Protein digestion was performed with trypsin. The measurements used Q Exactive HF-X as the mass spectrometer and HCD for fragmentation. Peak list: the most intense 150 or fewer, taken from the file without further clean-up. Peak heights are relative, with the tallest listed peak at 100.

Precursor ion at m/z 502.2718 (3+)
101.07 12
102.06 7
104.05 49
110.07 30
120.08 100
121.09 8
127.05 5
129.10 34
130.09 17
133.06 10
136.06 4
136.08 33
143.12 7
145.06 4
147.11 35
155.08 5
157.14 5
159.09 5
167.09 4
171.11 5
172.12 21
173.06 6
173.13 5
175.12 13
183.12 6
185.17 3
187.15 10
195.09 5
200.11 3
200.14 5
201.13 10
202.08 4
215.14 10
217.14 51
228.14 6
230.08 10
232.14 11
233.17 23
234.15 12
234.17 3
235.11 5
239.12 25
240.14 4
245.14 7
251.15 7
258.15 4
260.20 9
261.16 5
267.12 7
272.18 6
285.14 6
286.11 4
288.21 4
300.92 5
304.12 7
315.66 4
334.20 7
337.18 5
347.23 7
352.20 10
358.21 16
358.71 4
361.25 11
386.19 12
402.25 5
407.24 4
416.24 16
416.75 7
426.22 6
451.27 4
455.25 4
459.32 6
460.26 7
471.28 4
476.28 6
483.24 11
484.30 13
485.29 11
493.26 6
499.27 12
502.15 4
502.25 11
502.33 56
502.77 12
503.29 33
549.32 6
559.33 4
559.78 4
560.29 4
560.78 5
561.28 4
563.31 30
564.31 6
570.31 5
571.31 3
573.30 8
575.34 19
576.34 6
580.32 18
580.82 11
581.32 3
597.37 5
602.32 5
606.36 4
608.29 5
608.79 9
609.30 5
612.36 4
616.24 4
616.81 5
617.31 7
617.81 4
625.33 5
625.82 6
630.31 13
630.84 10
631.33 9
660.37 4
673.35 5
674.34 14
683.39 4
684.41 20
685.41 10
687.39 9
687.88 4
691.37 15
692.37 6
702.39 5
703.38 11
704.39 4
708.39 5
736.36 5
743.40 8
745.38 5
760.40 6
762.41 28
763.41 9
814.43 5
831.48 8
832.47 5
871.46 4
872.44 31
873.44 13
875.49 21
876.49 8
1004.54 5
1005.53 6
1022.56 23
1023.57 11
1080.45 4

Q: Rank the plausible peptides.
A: MLTHFLAQSDTIK (confidence 99%)

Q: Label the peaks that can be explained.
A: 147.11 = y1 | 260.20 = y2 | 361.25 = y3 | 476.28 = y4 | 563.31 = y5 | 691.37 = y6 | 762.41 = y7 | 875.49 = y8 | 1022.56 = y9 | 580.32 = y10++ | 630.84 = y11++ | 687.39 = y12++ | 245.14 = b2 | 483.24 = b4 | 630.31 = b5 | 315.66 = b5++ | 743.40 = b6 | 814.43 = b7 | 129.10 = y1-H2O | 130.09 = y1-NH3 | 673.35 = y6-H2O | 674.34 = y6-NH3 | 337.18 = y6-H2O++ | 745.38 = y7-NH3 | 1004.54 = y9-H2O | 1005.53 = y9-NH3 | 217.14 = a2 | 455.25 = a4 | 602.32 = a5 | 187.15 = int(LT-CO) | 200.11 = int(AQ) | 215.14 = int(LT) | 233.17 = int(FL-CO) | 239.12 = int(TH) | 261.16 = int(FL) | 285.14 = int(HF) | 286.11 = int(SDT-H2O) | 304.12 = int(SDT) | 352.20 = int(LTH) | 386.19 = int(THF) | 499.27 = int(LTHF) | 101.07 = imm. Q | 104.05 = imm. M | 110.07 = imm. H | 120.08 = imm. F | 121.09 = imm. F iso1 | 234.17 = int(FL-CO) iso1 | 564.31 = y5 iso1 | 580.82 = y10++ iso1 | 581.32 = y10++ iso2 | 692.37 = y6 iso1 | 763.41 = y7 iso1 | 876.49 = y8 iso1 | 1023.57 = y9 iso1